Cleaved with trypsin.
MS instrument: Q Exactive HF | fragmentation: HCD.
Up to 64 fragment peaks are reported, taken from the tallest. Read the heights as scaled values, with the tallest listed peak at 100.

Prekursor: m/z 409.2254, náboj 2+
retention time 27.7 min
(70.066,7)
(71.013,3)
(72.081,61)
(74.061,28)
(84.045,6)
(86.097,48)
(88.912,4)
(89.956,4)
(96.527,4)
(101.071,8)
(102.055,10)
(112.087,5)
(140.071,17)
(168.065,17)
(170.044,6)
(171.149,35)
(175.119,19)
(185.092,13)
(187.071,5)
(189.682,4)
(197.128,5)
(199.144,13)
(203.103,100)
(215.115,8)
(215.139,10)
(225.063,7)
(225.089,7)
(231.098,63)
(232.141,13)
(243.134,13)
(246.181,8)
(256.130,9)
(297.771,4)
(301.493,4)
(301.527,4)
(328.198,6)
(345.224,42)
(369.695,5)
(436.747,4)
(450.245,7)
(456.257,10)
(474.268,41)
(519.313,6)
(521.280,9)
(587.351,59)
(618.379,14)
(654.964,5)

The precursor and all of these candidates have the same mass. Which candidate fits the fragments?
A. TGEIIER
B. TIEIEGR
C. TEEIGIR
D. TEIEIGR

D
How many b and y ions does each candidate match? 1 for A, 4 for B, 4 for C and 6 for D.

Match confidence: firm
Peak assignments:
| m/z | ion |
|---|---|
| 203.103 | a(2) |
| 231.098 | b(2) |
| 587.351 | y(5) |
| 86.097 | immonium L/I |
| 345.224 | y(3) |
| 474.268 | y(4) |
| 74.061 | a(1) |
| 175.119 | y(1) |
| 243.134 | int(EI) |
| 232.141 | y(2) |
| 215.139 | int(EI-CO) |
| 456.257 | y(4)-H2O |
| 102.055 | immonium E |
| 215.115 | y(2)-NH3 |
| 84.045 | immonium E-H2O |
| 328.198 | y(3)-NH3 |
| 112.087 | immonium R-NH3 |